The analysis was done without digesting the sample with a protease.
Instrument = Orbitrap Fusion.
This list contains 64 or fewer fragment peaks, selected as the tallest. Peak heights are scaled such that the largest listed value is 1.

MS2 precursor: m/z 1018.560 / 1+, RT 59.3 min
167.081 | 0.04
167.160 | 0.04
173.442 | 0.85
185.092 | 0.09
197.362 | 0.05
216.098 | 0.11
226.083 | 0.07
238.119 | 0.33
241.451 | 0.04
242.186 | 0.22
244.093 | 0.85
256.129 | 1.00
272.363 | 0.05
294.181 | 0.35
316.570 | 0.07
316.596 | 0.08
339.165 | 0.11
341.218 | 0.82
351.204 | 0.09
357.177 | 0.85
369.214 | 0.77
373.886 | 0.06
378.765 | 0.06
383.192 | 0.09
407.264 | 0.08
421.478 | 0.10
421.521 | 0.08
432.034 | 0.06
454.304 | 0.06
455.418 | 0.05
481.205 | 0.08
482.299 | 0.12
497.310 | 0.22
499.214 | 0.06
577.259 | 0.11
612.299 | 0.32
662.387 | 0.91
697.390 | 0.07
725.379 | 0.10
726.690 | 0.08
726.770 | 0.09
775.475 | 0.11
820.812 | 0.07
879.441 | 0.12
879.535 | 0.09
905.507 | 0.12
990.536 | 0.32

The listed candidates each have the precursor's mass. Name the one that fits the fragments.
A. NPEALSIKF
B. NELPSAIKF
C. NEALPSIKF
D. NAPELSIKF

Option: B; peptide: NELPSAIKF.

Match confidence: 99%
Matched peaks: {"216.098": "a2", "238.119": "int. PSA-H2O", "244.093": "b2", "256.129": "int. PSA", "294.181": "y2", "357.177": "b3", "369.214": "int. LPSA", "407.264": "y3", "497.310": "int. PSAIK", "612.299": "b6", "662.387": "y6", "697.390": "a7", "725.379": "b7", "775.475": "y7"}